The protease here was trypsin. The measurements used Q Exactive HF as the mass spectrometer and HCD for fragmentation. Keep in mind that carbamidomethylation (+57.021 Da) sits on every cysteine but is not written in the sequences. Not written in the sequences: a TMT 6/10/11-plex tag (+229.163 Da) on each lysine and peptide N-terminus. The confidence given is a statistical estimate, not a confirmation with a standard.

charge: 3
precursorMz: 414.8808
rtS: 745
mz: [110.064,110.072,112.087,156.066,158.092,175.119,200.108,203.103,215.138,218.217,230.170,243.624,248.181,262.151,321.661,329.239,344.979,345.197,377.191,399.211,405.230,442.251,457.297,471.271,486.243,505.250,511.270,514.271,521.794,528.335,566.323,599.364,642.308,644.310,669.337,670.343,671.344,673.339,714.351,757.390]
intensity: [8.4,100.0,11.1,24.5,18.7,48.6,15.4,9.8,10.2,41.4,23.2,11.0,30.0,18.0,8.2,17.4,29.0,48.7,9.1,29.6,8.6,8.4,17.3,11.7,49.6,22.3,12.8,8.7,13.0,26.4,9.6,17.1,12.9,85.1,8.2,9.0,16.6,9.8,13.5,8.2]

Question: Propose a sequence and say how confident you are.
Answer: DPSDLSHSR
Confidence: almost certain, 99%

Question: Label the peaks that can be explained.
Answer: 110.072 [immonium H] | 112.087 [immonium R-NH3] | 158.092 [y1-NH3+] | 175.119 [y1+] | 200.108 [y3++] | 230.170 [cleaved tag] | 243.624 [y4++] | 262.151 [y2+] | 345.197 [b1+] | 399.211 [y3+] | 442.251 [b2+] | 486.243 [y4+] | 511.270 [b3-H2O+] | 644.310 [b4+] | 714.351 [y6+] | 757.390 [b5+]